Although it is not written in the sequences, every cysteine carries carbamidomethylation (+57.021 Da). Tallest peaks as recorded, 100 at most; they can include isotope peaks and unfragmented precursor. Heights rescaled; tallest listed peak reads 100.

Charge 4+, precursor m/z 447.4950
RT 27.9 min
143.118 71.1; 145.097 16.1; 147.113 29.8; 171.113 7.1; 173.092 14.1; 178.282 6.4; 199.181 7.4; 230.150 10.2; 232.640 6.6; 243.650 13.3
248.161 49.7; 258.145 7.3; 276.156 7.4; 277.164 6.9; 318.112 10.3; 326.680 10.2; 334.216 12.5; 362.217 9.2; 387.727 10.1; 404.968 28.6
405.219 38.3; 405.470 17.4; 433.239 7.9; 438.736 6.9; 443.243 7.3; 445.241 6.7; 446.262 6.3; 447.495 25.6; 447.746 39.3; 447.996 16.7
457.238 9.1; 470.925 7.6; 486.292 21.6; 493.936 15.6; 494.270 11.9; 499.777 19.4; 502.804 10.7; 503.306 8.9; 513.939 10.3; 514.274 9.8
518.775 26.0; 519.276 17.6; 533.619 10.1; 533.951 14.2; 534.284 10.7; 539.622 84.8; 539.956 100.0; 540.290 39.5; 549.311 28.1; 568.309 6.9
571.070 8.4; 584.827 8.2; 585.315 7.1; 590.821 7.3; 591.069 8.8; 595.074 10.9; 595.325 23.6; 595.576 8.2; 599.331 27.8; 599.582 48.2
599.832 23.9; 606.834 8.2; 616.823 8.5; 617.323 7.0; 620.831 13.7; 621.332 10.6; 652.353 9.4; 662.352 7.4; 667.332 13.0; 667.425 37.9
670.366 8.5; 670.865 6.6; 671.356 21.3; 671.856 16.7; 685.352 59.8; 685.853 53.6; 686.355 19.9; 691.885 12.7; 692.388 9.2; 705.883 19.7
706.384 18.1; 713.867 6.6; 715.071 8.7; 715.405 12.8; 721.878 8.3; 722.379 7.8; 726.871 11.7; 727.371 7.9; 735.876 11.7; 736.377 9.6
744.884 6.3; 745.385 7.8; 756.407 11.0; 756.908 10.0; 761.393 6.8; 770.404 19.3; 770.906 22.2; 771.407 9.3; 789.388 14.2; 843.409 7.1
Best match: GLHRTSVFDRLGAETK [very high, 99%]
PTMs: none | Elemental formula: C77H127N25O24 | Calculated monoisotopic mass: 1785.9486 Da | Share of listed intensity explained: 49% | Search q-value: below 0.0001 | Neutral mass: 1785.951 Da | Stretches of unproven order: T5-S6, L11-G12
Assignments:
- a(2), 143.12
- y(1), 147.11
- b(2), 171.11
- y(2)-H2O, 230.15
- b(4)++, 232.64
- y(2), 248.16
- b(6)++, 326.68
- y(7)++, 387.73
- y(14)++++, 404.97
- y(14)++++ isotope, 405.22
- y(14)++++ 2nd isotope, 405.47
- y(15)++++, 433.24
- p-NH3++++, 443.24
- y(8)++, 445.24
- p++++, 447.50
- p++++ isotope, 447.75
- p++++ 2nd isotope, 448.00
- b(13)+++, 470.93
- y(13)+++, 493.94
- y(13)+++ isotope, 494.27
- b(14)+++, 513.94
- b(14)+++ isotope, 514.27
- y(9)++, 518.78
- y(9)++ isotope, 519.28
- y(14)+++, 539.62
- y(14)+++ isotope, 539.96
- y(14)+++ 2nd isotope, 540.29
- y(10)++, 568.31
- b(10)++, 585.32
- b(6), 652.35
- y(12)++, 662.35
- b(12)++, 670.37
- b(12)++ isotope, 670.87
- b(13)++, 705.88
- b(13)++ isotope, 706.38
- b(14)-H2O++, 761.39
- b(14)++, 770.40
- b(14)++ isotope, 770.91
- b(14)++ 2nd isotope, 771.41

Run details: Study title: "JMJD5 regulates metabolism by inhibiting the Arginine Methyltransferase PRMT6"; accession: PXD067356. The study covers Homo sapiens and Mus musculus. The sample: genotype: JMJD5 wild type. The protease here was trypsin. Fragmentation by HCD; spectra measured on Orbitrap Fusion Lumos.